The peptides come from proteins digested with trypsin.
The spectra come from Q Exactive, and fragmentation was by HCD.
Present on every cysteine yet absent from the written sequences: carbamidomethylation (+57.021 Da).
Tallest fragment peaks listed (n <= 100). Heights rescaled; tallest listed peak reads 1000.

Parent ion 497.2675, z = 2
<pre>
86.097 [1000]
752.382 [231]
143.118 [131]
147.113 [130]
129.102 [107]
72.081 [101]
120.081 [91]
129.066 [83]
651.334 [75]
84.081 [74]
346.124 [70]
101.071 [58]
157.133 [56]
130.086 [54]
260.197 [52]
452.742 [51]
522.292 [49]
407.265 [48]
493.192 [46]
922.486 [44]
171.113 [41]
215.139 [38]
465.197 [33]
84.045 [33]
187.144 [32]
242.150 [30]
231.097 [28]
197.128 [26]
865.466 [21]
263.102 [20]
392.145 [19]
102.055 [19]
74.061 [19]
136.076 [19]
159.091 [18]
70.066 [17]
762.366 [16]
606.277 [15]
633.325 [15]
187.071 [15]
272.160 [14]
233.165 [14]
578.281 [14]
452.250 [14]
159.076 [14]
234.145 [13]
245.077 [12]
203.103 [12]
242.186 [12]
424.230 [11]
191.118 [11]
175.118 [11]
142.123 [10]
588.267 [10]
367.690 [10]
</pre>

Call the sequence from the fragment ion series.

Precursor at m/z 497.2675 and 2+, hence neutral mass 992.520 Da.

y-ion series, C-terminus onward, starting at 19.018 (water plus a proton):
y1 147.113: +128.095 = K
y2 260.197: +113.084 = L/I
y3 407.265: +147.068 = F
y4 522.292: +115.027 = D
y5 651.334: +129.042 = E
y6 752.382: +101.048 = T
y7 865.466: +113.084 = L/I
y8 922.486: +57.020 = G
From the last y ion to the intact peptide (MH+): 71.04 = A

b ladder, starting at 1.007 for a proton, read from the N-terminus:
b 129.066: +128.059 = perhaps Q, or A + G (order unknown)
b 242.150: +113.084 = L/I

Result: AGLTEDFIK, 992.518 Da (calculated). The steps do not tell L from I, so the letters chosen there are not shown by the ladders.

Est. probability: 0.99
Annotated peaks:
- 147.113: y1
- 260.197: y2
- 407.265: y3
- 522.292: y4
- 651.334: y5
- 752.382: y6
- 865.466: y7
- 922.486: y8
- 129.066: b2
- 242.150: b3
- 129.102: y1-H2O
- 130.086: y1-NH3
- 242.186: y2-H2O
- 633.325: y5-H2O
- 367.690: y6-H2O++
- 424.230: y7-H2O++
- 452.742: y8-H2O++
- 101.071: a2
- 143.118: int. GL-CO
- 171.113: int. GL
- 187.144: int. LT-CO
- 197.128: int. LT-H2O
- 203.103: int. TE-CO
- 215.139: int. LT
- 231.097: int. TE
- 245.077: int. ED
- 263.102: int. DF
- 272.160: int. GLT
- 346.124: int. TED
- 392.145: int. EDF
- 493.192: int. TEDF
- 74.061: immonium T
- 84.045: immonium E-H2O
- 84.081: immonium K-NH3
- 86.097: immonium L/I
- 102.055: immonium E
- 120.081: immonium F